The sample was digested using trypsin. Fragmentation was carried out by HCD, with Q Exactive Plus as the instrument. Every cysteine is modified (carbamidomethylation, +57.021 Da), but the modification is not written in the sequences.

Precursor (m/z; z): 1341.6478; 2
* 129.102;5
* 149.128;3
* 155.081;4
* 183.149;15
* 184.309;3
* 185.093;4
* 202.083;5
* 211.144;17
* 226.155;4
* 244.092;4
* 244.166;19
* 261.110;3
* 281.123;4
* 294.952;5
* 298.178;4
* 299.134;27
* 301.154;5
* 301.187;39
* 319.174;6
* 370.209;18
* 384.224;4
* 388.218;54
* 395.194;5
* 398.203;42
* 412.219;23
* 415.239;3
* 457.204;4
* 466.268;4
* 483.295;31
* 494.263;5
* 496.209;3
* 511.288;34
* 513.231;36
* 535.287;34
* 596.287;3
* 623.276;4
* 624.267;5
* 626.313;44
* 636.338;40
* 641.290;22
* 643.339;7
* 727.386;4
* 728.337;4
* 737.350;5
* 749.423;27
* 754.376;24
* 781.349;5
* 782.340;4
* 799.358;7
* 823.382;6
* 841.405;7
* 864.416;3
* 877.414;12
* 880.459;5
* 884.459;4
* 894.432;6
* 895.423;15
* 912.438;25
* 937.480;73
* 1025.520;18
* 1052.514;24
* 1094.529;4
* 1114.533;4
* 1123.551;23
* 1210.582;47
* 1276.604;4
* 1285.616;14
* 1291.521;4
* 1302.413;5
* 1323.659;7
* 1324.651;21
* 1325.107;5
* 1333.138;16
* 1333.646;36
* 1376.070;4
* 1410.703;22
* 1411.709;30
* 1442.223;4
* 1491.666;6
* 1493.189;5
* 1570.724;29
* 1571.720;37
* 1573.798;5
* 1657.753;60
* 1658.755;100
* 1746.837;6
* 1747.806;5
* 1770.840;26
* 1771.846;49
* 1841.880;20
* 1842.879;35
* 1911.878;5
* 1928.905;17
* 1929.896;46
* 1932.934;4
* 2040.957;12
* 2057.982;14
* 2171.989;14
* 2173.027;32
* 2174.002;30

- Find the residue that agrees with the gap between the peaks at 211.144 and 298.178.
  The spacing of 87.034 matches serine (S), whose residue mass is 87.032.

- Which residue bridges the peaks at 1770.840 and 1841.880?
  A residue mass of 71.037, that of alanine (A), matches the observed gap of 71.040.

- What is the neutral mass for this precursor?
  2681.281 Da. Working: subtract the proton mass 1.00728 from the m/z, then multiply by 2.

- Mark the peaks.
  244.166 y2 +PK | 301.187 y3 +G | 388.218 y4 +S | 535.287 y5 +F | 636.338 y6 +T | 749.423 y7 +L | 880.459 y8 +M | 937.480 y9 +G | 1052.514 y10 +D | 1123.551 y11 +A | 1210.582 y12 +S | 1323.659 y13 +L | 1410.703 y14 +S | 1570.724 y15 +C | 1657.753 y16 +S | 1770.840 y17 +L | 1841.880 y18 +A | 1928.905 y19 +S | 2171.989 y21 +DQ | 211.144 b2 +LP | 298.178 b3 +S | 412.219 b4 +N | 511.288 b5 +V | 626.313 b6 +D | 754.376 b7 +Q | 841.405 b8 +S | 912.438 b9 +A | 1025.520 b10 +L | 129.102 y1-18 | 226.155 y2-18 | 370.209 y4-18 | 877.414 y17-17^2 | 1911.878 y19-17 | 395.194 b4-17 | 494.263 b5-17 | 737.350 b7-17 | 894.432 b9-18 | 895.423 b9-17 | 183.149 a2 | 384.224 a4 | 483.295 a5 | 1333.138 precursor-17^2 | 155.081 internal GP | 185.093 internal PS | 202.083 internal SN | 244.092 internal DQ | 281.123 internal PSN-18 | 299.134 internal PSN | 398.203 internal PSNV | 457.204 internal NVDQ | 513.231 internal PSNVD | 641.290 internal PSNVDQ | 1333.646 precursor-17^2 M+1 | 1411.709 y14 M+1 | 1571.720 y15 M+1 | 1658.755 y16 M+1 | 1771.846 y17 M+1 | 1842.879 y18 M+1

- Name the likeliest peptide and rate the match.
  LPSNVDQSALSCSLSADGMLTFSGPK [very strong]

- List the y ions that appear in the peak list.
  y2, y3, y4, y5, y6, y7, y8, y9, y10, y11, y12, y13, y14, y15, y16, y17, y18, y19 and y21.